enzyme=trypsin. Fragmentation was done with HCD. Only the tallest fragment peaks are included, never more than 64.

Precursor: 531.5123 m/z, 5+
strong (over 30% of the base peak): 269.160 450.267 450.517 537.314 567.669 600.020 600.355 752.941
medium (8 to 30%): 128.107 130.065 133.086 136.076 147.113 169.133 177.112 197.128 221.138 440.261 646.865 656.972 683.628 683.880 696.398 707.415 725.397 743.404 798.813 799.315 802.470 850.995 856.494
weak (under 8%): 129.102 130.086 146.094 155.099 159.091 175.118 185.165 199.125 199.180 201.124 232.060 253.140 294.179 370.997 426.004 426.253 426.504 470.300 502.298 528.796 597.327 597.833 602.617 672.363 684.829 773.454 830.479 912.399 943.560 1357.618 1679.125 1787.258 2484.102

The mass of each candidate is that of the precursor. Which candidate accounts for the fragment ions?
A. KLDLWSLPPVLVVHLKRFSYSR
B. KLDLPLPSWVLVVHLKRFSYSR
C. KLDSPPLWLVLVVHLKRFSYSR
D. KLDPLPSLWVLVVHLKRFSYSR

A
For the b and y ions, the match counts are 14 for A, 9 for B, 8 for C and 8 for D.

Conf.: 99%
Assigned peaks: [(600.355, "y15 3+ iso1"), (600.020, "y15 3+"), (752.941, "y12 2+"), (567.669, "y14 3+"), (743.404, "b6"), (850.995, "y14 2+"), (725.397, "b6-H2O"), (696.398, "y11 2+"), (856.494, "b7"), (646.865, "y10 2+"), (802.470, "y13 2+"), (136.076, "Y immonium"), (502.298, "y12 3+"), (159.091, "W immonium"), (597.833, "y9 2+ iso1"), (597.327, "y9 2+"), (528.796, "y8 2+"), (470.300, "b4"), (175.118, "y1"), (294.179, "internal-PPV")]